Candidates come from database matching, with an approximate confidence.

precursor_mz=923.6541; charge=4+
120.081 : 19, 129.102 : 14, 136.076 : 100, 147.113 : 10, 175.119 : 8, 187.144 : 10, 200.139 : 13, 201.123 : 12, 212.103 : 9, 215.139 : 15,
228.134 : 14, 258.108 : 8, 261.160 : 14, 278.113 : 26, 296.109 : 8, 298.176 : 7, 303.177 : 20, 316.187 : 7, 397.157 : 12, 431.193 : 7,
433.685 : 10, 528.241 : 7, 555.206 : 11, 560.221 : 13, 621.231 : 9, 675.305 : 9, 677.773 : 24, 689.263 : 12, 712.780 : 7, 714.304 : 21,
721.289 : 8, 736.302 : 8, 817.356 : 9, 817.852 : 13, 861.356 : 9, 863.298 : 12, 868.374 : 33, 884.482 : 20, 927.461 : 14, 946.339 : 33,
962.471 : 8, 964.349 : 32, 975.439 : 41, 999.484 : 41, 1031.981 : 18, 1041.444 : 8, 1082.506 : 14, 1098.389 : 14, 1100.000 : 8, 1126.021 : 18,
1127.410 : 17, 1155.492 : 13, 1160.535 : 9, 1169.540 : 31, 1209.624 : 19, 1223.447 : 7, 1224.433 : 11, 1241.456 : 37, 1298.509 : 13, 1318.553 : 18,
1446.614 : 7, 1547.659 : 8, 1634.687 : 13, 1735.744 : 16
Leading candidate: TPQNSADC[Methylthio]TYNLSSTLTLTSTQYNSHKEYTC[Methylthio]K (highly likely, 95%)
Modified residues: methylthio (MMTS) blocking on C8 and methylthio (MMTS) blocking on C31; Precursor error: -2.0 ppm; Explained intensity: 70%; Backbone bonds with an ion: 24 of 31; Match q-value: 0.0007; Residues the ladder does not order: T1-S5, A6-D7, T17-L18, S25-H26
Matched peaks: {"y1": 147.11, "y2": 296.11, "y3": 397.16, "y4": 560.22, "y5": 689.26, "y6": 817.36, "y8": 1041.44, "y9": 1155.49, "y10": 1318.55, "y11": 1446.61, "y12": 1547.66, "y13": 1634.69, "y13^2+": 817.85, "y14": 1735.74, "y14^2+": 868.37, "y16^2+": 975.44, "y17^2+": 1031.98, "y18^2+": 1082.51, "y19^2+": 1126.02, "y20^2+": 1169.54, "b5": 528.24, "b7": 714.30, "b8": 863.30, "b9": 964.35, "b10": 1127.41, "b11": 1241.46, "y1-H2O": 129.10, "y20-H2O^2+": 1160.54, "b9-H2O": 946.34, "b11-H2O": 1223.45, "b11-NH3": 1224.43, "int(TL-CO)": 187.14, "int(NL-CO)": 200.14, "int(LS)": 201.12, "int(TL)": 215.14, "int(NL)": 228.13, "int(YN)": 278.11, "int(TLT-H2O)": 298.18, "int(TLT)": 316.19, "imm(Y)": 136.08}

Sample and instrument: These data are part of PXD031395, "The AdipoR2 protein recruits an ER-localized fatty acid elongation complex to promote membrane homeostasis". Organisms in this study: Caenorhabditis elegans and Homo sapiens. Sample conditions: strain: HEK293; material: cells; extract: anti-HA immunoprecipitate; method: Q Exactive HF, HCD. enzyme=trypsin. Fragmentation was carried out by HCD.